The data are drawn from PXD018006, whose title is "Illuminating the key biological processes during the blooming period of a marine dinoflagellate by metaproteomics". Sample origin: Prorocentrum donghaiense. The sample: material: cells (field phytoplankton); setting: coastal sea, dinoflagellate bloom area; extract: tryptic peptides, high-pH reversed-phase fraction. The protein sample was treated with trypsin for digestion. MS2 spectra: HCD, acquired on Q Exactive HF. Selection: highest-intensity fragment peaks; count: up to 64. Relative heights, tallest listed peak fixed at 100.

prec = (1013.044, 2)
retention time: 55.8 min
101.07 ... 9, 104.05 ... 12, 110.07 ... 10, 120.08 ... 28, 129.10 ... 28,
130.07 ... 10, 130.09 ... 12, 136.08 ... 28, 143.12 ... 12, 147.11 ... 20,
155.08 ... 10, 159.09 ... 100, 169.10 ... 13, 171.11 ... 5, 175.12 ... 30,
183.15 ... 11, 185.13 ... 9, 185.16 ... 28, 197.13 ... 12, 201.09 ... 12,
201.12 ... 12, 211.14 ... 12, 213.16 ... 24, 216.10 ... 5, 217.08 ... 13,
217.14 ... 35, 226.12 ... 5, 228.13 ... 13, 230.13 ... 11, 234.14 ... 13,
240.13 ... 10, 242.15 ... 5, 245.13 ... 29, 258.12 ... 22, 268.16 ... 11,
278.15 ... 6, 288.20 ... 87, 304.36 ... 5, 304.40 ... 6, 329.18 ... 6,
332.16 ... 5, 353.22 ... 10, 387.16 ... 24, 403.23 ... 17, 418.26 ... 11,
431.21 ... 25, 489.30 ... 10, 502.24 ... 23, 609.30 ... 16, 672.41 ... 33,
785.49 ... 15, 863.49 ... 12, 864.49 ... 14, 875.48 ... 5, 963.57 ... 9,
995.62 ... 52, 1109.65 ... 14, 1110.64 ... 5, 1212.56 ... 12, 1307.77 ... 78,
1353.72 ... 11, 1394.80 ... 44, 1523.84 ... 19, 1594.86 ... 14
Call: MIWAESPTNPLLGLVDIR
How sure: confident
Modified residues: none; Elemental formula: C92H149N23O26S; Share of listed intensity explained: 67%; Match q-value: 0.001; Precursor neutral mass: 2024.073 Da; Order not shown by the fragments: M1-I2, P7-T8, P10-L11, G13-V15
Assigned peaks: 104.05 imm M, 143.12 LG-CO internal, 159.09 imm W, 171.11 LG internal, 175.12 y1, 183.15 PL-CO internal, 185.16 LV-CO internal, 201.09 AE internal, 211.14 PL internal, 213.16 LV internal, 216.10 TN internal, 217.08 ES internal, 217.14 a2, 230.13 WA-CO internal, 245.13 b2, 258.12 WA internal, 288.20 y2, 387.16 WAE internal, 403.23 y3, 431.21 b3, 502.24 b4, 672.41 y6, 785.49 y7, 995.62 y9, 1109.65 y10, 1307.77 y12, 1394.80 y13, 1523.84 y14, 1594.86 y15